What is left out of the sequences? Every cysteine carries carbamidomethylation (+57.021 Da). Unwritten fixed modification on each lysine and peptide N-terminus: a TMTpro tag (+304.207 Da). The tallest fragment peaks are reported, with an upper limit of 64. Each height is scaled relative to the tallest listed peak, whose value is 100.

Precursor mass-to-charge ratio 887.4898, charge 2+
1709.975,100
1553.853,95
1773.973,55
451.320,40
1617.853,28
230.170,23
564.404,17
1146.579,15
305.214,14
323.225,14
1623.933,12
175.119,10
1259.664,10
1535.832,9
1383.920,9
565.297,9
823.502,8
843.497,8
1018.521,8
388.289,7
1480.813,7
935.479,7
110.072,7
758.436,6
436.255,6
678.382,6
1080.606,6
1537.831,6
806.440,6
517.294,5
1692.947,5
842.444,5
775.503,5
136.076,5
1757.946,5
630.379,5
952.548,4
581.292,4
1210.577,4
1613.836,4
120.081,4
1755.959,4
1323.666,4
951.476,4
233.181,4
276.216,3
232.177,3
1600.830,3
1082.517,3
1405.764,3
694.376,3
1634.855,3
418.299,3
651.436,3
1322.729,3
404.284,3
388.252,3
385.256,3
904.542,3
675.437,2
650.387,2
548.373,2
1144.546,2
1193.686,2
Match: M[+15.9949]EIQEMQLK - 50% / M[+15.9949]ELQEMQLK - 45%
I/L variants: identical fragment masses.
Peak labels, assuming the first: 305.214: intact tag, 451.320: y1, 517.294: b2-CH4SO, 564.404: y2, 581.292: b2, 630.379: b3-CH4SO, 675.437: y3-NH3, 694.376: b3, 758.436: b4-CH4SO, 823.502: y4, 951.476: b5, 952.548: y5, 1018.521: b6-CH4SO, 1080.606: y6, 1082.517: b6, 1146.579: b7-CH4SO, 1193.686: y7, 1210.577: b7, 1259.664: b8-CH4SO, 1322.729: y8, 1323.666: b8, 1773.973: parent

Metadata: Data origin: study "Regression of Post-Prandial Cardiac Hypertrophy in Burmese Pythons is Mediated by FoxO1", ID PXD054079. Source species: Python bivittatus. The proteins underwent trypsin digestion. Note that the instrument was Q Exactive HF-X. The software merged each recognised isotope cluster into one peak at charge 1.